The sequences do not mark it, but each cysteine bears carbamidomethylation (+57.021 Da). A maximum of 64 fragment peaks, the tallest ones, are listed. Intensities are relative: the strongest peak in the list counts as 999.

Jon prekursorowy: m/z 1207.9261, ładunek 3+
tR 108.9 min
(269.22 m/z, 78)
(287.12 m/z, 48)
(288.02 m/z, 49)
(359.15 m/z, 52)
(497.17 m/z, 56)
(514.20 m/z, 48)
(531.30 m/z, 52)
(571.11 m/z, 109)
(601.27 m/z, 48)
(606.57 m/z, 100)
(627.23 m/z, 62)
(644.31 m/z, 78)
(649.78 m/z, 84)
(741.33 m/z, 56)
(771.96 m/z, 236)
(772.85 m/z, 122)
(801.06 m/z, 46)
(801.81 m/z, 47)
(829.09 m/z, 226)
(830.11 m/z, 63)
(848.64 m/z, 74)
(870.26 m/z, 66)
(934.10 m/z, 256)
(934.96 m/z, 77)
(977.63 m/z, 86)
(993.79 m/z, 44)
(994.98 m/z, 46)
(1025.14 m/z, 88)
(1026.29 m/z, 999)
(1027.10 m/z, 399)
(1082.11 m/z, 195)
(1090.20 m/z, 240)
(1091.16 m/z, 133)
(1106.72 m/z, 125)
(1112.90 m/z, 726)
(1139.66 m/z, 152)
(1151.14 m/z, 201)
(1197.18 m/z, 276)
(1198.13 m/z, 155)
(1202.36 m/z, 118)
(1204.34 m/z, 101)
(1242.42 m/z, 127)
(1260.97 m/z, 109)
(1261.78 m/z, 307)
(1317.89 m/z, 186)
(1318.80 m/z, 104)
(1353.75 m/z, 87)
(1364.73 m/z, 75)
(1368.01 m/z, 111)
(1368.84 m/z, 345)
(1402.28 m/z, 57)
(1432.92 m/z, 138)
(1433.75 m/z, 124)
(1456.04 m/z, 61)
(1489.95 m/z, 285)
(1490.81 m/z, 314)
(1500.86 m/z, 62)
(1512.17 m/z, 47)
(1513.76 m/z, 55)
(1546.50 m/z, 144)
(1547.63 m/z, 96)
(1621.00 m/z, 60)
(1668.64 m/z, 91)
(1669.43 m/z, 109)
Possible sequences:
#1 ATNPFLNETLQDVQPSPINPFSAFFEEQERR	99%
Chemical formula: C162H241N43O52 | Theoretical neutral mass: 3620.7536 Da | Error: +0.8 ppm | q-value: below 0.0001 | Measured neutral mass: 3620.756 Da | Stretches of unproven order: A1-N3, P4-F5, Q11-D12, P17-I18, P20-F21, A23-F24, F25-E26, E27-R31
Interpreted peaks:
* 269.22 = b3-H2O
* 287.12 = b3
* 359.15 = y5++
* 497.17 = y7++
* 514.20 = b5-NH3
* 531.30 = b5
* 571.11 = y8++ or y4-NH3
* 606.57 = y9++
* 627.23 = b6-NH3
* 644.31 = b6
* 649.78 = y10++
* 741.33 = b7-NH3
* 771.96 = y12++
* 829.09 = y13++
* 934.10 = y15++
* 977.63 = y16++
* 1026.29 = y17++
* 1090.20 = y18++
* 1112.90 = y28+++
* 1139.66 = y19++
* 1197.18 = y20++ or b22-H2O++
* 1202.36 = precursor-H2O+++
* 1260.97 = y21++
* 1317.89 = y22++
* 1368.01 = y23++
* 1432.92 = y24++
* 1489.95 = y25++
* 1546.50 = y26++
* 1668.64 = y28++ or b15

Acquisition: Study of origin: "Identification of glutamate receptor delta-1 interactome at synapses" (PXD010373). The sample material stems from Mus musculus. The protein sample was treated with trypsin for digestion. Recorded with HCD fragmentation (instrument: Orbitrap Fusion Lumos). Fragment m/z values are accurate only to about 0.5.